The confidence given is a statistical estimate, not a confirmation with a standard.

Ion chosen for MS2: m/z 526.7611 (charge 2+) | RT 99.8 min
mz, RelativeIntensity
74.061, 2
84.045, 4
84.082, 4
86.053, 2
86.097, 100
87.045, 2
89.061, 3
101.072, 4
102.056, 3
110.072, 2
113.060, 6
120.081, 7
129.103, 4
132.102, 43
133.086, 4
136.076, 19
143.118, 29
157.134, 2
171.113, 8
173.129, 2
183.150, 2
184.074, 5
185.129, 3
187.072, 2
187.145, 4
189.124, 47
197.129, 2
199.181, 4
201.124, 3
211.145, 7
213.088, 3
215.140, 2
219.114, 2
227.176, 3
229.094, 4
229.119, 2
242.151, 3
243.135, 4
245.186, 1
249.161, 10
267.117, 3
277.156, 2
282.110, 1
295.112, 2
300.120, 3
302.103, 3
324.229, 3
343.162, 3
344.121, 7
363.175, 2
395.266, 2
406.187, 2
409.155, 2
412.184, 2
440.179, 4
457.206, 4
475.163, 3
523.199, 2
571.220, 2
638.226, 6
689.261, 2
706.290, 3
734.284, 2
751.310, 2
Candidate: YMNNDLIGL
Confidence: near certain
Elemental formula: C46H73N11O15S | Calculated mass: 1051.5008 Da | Precursor mass error: +6.5 ppm | Bond coverage: 7 of 8 | Observed mass: 1051.508 Da
Annotation: 86.097 imm(L/I), 132.102 y1, 136.076 imm(Y), 171.113 y2-H2O, 189.124 y2, 199.181 LI-CO internal, 201.124 DL-CO internal, 227.176 LI internal, 229.094 NN internal, 229.119 DL internal, 267.117 a2, 295.112 b2, 343.162 NDL internal, 344.121 NND internal, 409.155 b3, 457.206 NNDL internal, 475.163 MNND internal, 523.199 b4, 638.226 b5, 734.284 b6-NH3, 751.310 b6

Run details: The material is from Homo sapiens. Recorded for this sample: strain: HAP1; material: cultured cells; extract: HLA class I immunopeptides (W6/32 immunoprecipitation). Digestion enzyme: none used. Instrument = Q Exactive HF; fragmentation = HCD.